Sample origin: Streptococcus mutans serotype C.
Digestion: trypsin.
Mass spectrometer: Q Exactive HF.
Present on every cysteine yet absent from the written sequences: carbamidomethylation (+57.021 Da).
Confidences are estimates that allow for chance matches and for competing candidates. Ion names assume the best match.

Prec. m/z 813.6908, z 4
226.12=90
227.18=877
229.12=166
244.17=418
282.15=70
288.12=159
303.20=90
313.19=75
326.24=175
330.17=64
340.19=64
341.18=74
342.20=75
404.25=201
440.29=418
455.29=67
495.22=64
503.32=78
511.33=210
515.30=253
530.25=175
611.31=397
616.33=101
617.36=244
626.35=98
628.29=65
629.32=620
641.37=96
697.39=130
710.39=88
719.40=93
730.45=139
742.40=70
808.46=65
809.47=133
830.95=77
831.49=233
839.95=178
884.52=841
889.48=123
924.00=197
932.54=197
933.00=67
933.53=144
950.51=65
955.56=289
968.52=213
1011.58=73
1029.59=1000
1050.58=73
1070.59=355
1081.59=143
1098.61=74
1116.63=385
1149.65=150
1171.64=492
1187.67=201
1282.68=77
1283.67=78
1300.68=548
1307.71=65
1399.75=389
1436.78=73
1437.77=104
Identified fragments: DL internal = 229.12, b3 = 288.12, y3 = 303.20, PLE internal = 340.19, PSGV internal = 341.18, y4 = 404.25, y5 = 503.32, y10^2+ = 515.30, b5 = 530.25, b6-18 = 611.31, y6 = 617.36, PTTINV internal = 626.35, b6 = 629.32, b13-18^2+ = 710.39, b13^2+ = 719.40, y7 = 730.45, b16-18^2+ = 830.95, y8 = 831.49, b16^2+ = 839.95, b17^2+ = 889.48, b18-18^2+ = 924.00, y9 = 932.54, b18^2+ = 933.00, b9 = 968.52, y10-18 = 1011.58, y10 = 1029.59, b10 = 1081.59, y11-18 = 1098.61, y11 = 1116.63, y12 = 1187.67
Possible sequences:
- EGTNKVPLEIKDLPSGVSAEASPTTINVTVGK | 99%
Mods: none
Error: +1.4 ppm
Share of listed intensity explained: 47%
From protein: YbbR-like domain-containing protein (IGS65_001510, A0AAX1K364)
Neutral mass: 3250.734 Da
Residues whose order the peaks leave open: E1-T3, N4-K5, P7-E9, K11-L13, P14-G16, A19-E20, V30-K32